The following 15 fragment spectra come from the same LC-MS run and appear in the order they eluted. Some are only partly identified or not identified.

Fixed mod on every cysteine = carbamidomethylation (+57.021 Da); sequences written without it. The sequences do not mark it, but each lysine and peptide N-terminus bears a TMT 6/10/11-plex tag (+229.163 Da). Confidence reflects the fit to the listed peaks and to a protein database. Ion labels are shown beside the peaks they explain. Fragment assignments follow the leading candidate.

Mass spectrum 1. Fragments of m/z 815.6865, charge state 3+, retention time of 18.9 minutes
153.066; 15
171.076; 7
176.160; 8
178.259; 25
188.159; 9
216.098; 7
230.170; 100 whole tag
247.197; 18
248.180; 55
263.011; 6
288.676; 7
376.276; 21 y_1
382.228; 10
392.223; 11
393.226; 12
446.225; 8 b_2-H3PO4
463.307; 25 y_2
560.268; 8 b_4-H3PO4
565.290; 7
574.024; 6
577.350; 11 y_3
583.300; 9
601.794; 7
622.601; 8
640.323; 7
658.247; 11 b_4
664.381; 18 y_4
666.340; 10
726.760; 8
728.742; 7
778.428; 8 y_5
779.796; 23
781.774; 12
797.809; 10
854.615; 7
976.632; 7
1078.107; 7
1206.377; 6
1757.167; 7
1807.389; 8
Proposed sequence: M[Oxidation]S[Phospho]GGSTM[Oxidation]SSGGGNTNNSNSK
Assignment confidence: 90%
Runners-up: none close
Share of listed intensity explained: 38%
From protein: LIM domain-binding protein 1 (LDB1, Q86U70)
Location: 301-320

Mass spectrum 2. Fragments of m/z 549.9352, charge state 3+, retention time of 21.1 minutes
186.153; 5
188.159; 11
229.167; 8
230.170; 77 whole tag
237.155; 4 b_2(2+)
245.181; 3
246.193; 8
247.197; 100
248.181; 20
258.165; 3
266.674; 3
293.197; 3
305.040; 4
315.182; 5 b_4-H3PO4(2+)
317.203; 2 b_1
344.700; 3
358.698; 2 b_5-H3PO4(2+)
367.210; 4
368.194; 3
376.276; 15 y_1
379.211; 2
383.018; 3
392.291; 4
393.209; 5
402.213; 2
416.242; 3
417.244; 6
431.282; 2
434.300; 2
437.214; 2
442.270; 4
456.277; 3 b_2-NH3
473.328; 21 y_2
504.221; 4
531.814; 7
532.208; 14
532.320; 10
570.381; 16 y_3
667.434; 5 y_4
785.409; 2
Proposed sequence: SRSS[Phospho]SS[Phospho]PPPK
Assignment confidence: 55%
Runners-up: SRS[Phospho]SSS[Phospho]PPPK, 35%; SRSSS[Phospho]S[Phospho]PPPK, 5%
The doubt is over which residue is modified.
From protein: Serine/arginine repetitive matrix protein 2 (SRRM2, Q9UQ35)
Location: 815-824

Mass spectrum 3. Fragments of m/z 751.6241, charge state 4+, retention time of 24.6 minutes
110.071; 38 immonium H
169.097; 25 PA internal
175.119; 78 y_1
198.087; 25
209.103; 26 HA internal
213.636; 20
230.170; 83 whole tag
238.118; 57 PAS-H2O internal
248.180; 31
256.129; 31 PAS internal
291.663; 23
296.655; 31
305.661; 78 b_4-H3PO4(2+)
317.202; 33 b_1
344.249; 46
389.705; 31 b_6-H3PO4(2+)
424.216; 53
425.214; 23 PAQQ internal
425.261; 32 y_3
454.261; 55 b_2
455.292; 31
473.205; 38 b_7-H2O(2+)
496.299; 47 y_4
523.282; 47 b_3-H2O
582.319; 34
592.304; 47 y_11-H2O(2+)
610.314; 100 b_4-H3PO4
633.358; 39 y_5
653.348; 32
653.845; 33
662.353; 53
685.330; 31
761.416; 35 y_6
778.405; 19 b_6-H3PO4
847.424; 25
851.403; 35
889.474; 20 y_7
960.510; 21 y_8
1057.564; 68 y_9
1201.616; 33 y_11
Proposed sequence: SHSS[Phospho]PASLQLGTGAGAAGSPAQQHAHLR
Assignment confidence: 65%
Runners-up: SHS[Phospho]SPASLQLGTGAGAAGSPAQQHAHLR, 25%
The doubt is over which residue is modified.
From protein: WW domain-containing transcription regulator protein 1 (WWTR1, Q9GZV5)
Location: 87-114

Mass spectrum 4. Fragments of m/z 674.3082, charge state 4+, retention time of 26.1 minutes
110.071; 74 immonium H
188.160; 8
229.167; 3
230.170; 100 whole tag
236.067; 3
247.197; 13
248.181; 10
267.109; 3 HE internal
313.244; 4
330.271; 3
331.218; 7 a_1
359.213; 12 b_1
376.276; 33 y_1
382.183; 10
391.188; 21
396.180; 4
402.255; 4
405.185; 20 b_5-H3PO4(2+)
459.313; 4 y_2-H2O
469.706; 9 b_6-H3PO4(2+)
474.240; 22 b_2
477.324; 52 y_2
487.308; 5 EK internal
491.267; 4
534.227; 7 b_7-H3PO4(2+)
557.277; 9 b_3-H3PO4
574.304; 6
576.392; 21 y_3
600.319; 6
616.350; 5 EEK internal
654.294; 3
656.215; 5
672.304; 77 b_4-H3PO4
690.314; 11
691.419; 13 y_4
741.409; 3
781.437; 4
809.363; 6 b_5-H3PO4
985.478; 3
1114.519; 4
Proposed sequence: EDT[Phospho]DHEEKAS[Phospho]NEDVTK
Assignment confidence: 99%
Runners-up: none close
Share of listed intensity explained: 78%
From protein: PC4 and SFRS1-interacting protein (PSIP1, O75475)
Location: 120-135

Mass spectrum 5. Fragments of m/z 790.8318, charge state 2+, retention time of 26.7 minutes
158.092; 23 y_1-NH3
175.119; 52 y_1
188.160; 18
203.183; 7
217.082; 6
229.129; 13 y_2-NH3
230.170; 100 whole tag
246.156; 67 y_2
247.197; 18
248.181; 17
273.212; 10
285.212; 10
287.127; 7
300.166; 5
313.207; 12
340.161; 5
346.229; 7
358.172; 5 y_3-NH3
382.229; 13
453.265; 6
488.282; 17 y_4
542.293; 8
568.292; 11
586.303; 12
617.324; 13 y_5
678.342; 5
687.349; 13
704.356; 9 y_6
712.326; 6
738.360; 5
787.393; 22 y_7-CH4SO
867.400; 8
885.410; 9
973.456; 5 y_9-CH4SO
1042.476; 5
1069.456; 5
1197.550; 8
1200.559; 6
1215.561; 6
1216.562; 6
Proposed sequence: M[Oxidation]S[Phospho]ADM[Oxidation]SEIEAR
Assignment confidence: 90%
Runners-up: M[Oxidation]SADM[Oxidation]S[Phospho]EIEAR, 5%
The doubt is over which residue is modified.
Share of listed intensity explained: 56%
From protein: Mitogen-activated protein kinase kinase kinase 7 (MAP3K7, O43318)
Location: 388-398

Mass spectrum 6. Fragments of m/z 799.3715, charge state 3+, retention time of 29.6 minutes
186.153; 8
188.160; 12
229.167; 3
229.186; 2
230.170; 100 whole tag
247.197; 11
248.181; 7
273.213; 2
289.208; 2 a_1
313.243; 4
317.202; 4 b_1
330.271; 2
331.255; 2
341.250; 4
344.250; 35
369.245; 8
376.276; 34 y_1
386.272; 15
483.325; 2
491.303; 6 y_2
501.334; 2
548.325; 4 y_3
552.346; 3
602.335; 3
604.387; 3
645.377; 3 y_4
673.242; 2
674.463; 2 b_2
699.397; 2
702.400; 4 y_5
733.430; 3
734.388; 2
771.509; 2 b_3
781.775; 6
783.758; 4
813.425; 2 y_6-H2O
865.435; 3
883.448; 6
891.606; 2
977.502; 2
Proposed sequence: SKPS[Phospho]S[Phospho]SEEDEGPGDK
Assignment confidence: 35%
Runners-up: SKPS[Phospho]SS[Phospho]EEDEGPGDK, 30%; SKPSS[Phospho]S[Phospho]EEDEGPGDK, 30%
The doubt is over which residue is modified.
From protein: DNA repair protein complementing XP-C cells (XPC, Q01831)
Location: 394-408

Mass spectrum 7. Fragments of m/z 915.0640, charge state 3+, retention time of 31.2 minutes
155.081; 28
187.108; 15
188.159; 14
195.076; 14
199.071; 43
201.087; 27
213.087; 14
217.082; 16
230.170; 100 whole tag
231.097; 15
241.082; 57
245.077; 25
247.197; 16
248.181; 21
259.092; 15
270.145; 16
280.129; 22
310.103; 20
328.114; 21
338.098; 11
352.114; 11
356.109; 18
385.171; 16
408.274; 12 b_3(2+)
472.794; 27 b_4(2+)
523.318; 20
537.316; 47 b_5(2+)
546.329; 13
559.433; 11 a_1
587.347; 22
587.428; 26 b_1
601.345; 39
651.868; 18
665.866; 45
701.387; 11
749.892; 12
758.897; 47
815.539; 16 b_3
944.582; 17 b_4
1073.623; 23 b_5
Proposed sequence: KVEEEGS[Phospho]PGDPDHEAS[Phospho]TQGR
Assignment confidence: 25%
Runners-up: KVEEEGSPGDPDHEAS[Phospho]T[Phospho]QGR, 20%; KVEEEGS[Phospho]PGDPDHEAST[Phospho]QGR, 15%; none of these, 40%
The doubt is over which residue is modified.

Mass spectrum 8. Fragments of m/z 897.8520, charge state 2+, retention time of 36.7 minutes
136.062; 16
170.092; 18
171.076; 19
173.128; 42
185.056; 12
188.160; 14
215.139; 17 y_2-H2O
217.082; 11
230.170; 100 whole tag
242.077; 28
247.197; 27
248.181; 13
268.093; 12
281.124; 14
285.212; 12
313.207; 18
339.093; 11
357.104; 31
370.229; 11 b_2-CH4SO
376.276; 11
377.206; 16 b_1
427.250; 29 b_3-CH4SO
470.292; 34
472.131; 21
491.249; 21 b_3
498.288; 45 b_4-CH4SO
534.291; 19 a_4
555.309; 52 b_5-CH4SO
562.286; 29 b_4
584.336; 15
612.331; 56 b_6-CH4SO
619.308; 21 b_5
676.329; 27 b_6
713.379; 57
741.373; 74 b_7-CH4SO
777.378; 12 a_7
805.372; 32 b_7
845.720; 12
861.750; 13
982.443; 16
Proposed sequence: M[Oxidation]GGAGGEGS[Phospho]DDDTSLT
Assignment confidence: 45%
Runners-up: M[Oxidation]GGAGGEGSDDDTS[Phospho]LT, 20%; M[Oxidation]GGAGGEGSDDDT[Phospho]SLT, 20%; none of these, 15%
The doubt is over which residue is modified.
From protein: START domain-containing protein 10 (STARD10, Q9Y365)
Location: 276-291

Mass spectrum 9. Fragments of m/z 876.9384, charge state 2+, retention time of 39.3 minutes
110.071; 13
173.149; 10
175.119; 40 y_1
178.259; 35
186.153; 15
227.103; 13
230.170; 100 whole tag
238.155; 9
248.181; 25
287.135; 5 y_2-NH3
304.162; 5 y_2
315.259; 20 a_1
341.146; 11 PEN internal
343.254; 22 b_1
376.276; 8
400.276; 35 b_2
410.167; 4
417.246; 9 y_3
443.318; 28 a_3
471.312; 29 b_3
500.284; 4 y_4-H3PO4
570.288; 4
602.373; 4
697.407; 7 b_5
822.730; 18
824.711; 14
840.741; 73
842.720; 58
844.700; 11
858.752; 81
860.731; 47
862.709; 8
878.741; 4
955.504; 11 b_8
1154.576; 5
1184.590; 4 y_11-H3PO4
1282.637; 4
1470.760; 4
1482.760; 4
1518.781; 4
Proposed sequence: LGAPENSGIST[Phospho]LER
Assignment confidence: 65%
Runners-up: LGAPENSGIS[Phospho]TLER, 35%
The doubt is over which residue is modified.
From protein: FERM, ARHGEF and pleckstrin domain-containing protein 1 (FARP1, Q9Y4F1)
Location: 14-27

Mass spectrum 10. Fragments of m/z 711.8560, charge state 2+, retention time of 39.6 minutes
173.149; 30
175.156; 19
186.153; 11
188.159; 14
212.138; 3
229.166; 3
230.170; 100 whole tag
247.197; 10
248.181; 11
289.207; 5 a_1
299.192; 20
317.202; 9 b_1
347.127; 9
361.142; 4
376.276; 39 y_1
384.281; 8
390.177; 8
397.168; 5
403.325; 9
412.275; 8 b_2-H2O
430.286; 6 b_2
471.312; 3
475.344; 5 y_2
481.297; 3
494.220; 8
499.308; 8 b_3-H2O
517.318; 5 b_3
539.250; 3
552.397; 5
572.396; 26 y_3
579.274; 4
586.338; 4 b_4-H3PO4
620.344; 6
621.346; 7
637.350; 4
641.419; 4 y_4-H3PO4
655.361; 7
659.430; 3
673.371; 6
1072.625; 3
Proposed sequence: SLSS[Phospho]S[Phospho]PVK
Assignment confidence: 65%
Runners-up: SLS[Phospho]SS[Phospho]PVK, 15%; S[Phospho]LSSS[Phospho]PVK, 15%
The doubt is over which residue is modified.
From protein: Cdc42 effector protein 4 (CDC42EP4, Q9H3Q1)
Location: 138-145

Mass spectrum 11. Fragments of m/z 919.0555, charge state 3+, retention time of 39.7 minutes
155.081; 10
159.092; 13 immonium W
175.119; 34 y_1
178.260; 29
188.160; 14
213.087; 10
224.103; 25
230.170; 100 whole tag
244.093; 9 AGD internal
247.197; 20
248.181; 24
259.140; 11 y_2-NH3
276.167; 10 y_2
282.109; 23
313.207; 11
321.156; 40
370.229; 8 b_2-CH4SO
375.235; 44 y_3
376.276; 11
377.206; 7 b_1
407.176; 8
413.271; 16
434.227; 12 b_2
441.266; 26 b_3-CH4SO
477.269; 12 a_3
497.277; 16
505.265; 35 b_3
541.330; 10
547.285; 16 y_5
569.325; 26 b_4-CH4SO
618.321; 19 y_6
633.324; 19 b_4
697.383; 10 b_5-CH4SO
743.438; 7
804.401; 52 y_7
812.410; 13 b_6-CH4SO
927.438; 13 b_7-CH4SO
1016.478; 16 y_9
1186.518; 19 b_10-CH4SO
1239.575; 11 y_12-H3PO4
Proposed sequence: M[Oxidation]GAQQDDGSDAPPGS[Phospho]PDWAGDVTR
Assignment confidence: 90%
Runners-up: M[Oxidation]GAQQDDGS[Phospho]DAPPGSPDWAGDVTR, 10%
The doubt is over which residue is modified.
Share of listed intensity explained: 66%
From protein: Rho guanine nucleotide exchange factor 17 (ARHGEF17, Q96PE2)
Location: 605-628

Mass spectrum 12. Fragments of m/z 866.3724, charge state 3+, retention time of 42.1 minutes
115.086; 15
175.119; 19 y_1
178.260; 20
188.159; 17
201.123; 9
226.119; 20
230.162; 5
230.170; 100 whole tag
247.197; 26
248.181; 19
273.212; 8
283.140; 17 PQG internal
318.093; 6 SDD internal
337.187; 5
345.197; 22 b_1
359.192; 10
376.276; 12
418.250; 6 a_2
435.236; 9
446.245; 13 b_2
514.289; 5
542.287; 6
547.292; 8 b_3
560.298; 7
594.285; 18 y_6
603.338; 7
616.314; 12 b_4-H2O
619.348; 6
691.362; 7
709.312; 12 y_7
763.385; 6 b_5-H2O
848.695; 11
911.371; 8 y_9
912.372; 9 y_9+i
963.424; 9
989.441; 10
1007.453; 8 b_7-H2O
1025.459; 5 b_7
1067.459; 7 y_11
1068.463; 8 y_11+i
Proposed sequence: DTTSFEDIS[Phospho]PQGVSDDSSTGSR
Assignment confidence: 75%
Runners-up: DTTS[Phospho]FEDISPQGVSDDSSTGSR, 10%
The doubt is over which residue is modified.
From protein: Girdin (CCDC88A, Q3V6T2)
Location: 1558-1579

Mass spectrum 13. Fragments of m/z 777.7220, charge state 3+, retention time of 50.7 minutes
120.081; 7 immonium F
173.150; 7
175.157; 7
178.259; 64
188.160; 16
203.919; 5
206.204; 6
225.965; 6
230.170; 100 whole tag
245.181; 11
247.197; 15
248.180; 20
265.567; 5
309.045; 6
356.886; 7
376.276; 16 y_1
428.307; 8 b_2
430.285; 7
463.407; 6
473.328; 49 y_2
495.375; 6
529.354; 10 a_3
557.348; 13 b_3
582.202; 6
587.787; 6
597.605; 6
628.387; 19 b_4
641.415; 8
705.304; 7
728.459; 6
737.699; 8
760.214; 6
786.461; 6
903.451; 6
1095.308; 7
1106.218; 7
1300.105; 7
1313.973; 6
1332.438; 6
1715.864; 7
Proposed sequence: VVEAVNS[Phospho]DSDSEFGIPK
Assignment confidence: 45%
Runners-up: VVEAVNSDS[Phospho]DSEFGIPK, 25%; VVEAVNSDSDS[Phospho]EFGIPK, 20%
The doubt is over which residue is modified.
From protein: DNA topoisomerase 2-beta (TOP2B, Q02880)
Location: 1516-1532

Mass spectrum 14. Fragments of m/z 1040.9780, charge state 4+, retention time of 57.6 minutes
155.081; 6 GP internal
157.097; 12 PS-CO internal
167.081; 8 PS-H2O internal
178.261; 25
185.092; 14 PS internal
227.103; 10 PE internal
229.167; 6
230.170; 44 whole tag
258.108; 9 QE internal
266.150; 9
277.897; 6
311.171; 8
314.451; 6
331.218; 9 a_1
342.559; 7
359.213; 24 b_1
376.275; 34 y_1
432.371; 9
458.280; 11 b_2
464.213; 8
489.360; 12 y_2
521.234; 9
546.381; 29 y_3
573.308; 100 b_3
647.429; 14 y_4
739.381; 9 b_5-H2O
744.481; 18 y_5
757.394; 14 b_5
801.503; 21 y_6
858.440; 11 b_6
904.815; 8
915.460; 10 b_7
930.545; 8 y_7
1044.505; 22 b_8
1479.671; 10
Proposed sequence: EVDPSTGELQS[Phospho]LQM[Oxidation]PES[Phospho]EGPSSLDPSQEGPTGLK
Assignment confidence: 10%
Runners-up: EVDPSTGELQS[Phospho]LQM[Oxidation]PESEGPSS[Phospho]LDPSQEGPTGLK, 10%; EVDPSTGELQS[Phospho]LQM[Oxidation]PESEGPS[Phospho]SLDPSQEGPTGLK, 10%; EVDPSTGELQSLQM[Oxidation]PES[Phospho]EGPSS[Phospho]LDPSQEGPTGLK, 10%; none of these, 60%
The doubt is over which residue is modified.

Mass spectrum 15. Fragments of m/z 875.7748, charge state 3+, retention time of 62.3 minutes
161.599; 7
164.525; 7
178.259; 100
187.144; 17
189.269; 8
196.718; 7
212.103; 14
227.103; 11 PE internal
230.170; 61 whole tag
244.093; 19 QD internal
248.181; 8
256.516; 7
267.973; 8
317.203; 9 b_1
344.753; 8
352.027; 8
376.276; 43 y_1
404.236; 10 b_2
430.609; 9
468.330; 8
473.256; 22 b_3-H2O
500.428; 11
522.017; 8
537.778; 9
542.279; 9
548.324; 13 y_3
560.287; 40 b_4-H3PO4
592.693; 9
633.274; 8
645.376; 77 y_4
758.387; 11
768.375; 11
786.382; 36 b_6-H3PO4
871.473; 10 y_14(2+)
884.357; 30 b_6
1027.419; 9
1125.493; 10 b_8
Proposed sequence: SSSS[Phospho]PELQTLQDILGDPGDK
Assignment confidence: 55%
Runners-up: SSS[Phospho]SPELQTLQDILGDPGDK, 30%; none of these, 15%
The doubt is over which residue is modified.
From protein: Tuberin (TSC2, P49815)
Location: 1385-1404

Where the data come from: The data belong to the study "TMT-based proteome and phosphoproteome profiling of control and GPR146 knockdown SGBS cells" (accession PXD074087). The sample comes from Homo sapiens. The study asks how the orphan receptor GPR146 shapes protein abundance and phosphorylation signalling in human SGBS preadipocytes. Control and GPR146 knockdown cells (three replicates each) were multiplexed with TMT6plex and analysed as total proteome input and as TiO2-enriched phosphopeptides, each fractionated by high-pH reversed phase. Experimental condition: strain: SGBS; material: preadipocyte cells; extract: TiO2-enriched phosphopeptides; multiplexed conditions: control and GPR146 knockdown, 3 replicates each. The protein sample was treated with trypsin for digestion. Acquisition details: instrument Orbitrap Fusion Lumos, fragmentation HCD.